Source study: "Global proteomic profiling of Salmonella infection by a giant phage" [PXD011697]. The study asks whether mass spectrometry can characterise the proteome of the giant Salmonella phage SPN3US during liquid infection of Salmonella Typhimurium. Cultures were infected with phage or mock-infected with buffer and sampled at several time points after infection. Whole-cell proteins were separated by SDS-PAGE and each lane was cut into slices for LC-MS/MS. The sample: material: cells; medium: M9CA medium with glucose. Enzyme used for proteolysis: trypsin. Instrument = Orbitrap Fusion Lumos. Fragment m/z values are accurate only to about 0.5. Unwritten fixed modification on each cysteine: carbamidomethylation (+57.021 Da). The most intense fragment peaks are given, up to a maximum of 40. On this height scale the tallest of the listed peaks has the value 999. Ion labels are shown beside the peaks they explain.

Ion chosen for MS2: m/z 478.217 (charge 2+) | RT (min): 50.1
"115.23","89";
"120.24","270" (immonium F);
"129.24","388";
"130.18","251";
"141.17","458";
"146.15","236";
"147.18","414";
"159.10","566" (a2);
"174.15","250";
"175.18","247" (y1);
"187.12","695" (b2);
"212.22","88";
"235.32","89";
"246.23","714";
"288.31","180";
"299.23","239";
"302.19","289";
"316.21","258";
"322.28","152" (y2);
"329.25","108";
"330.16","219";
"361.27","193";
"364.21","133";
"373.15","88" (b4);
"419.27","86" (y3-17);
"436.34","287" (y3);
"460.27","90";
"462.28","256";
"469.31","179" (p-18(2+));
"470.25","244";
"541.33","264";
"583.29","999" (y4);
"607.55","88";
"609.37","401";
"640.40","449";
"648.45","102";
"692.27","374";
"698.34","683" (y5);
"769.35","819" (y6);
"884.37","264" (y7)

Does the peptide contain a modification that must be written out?
None to report.

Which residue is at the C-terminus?
Arginine, i.e. R.

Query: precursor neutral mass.
954.419 Da, i.e. (m/z − 1.00728) × 2.

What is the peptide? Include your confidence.
ADADFNFR - high, 99%

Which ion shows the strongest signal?
The signal at m/z 583.29 is annotated y4: the last 4 residues (FNFR), charge 1+.

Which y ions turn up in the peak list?
y1, y2, y3, y4, y5, y6 and y7.